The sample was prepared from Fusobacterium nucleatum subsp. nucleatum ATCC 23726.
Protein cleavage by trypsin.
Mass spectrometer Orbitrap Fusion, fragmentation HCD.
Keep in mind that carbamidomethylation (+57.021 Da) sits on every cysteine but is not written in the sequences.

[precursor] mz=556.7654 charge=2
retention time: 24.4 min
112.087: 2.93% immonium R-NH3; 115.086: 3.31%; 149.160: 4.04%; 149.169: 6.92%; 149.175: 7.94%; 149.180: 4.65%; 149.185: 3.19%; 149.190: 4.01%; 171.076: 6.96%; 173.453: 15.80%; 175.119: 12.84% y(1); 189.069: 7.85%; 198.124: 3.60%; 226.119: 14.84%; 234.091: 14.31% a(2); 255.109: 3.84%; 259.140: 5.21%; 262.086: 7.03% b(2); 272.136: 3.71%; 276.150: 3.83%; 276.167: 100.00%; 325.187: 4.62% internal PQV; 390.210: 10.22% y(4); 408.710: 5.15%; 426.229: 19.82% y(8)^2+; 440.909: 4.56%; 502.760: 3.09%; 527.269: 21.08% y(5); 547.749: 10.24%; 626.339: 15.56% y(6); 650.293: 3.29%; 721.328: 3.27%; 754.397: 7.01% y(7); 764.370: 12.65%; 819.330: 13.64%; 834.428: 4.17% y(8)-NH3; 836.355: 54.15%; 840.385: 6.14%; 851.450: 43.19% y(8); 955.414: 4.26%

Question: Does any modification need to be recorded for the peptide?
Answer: No, none.

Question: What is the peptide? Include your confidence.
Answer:
#1 CTPQVHGASR - 0.99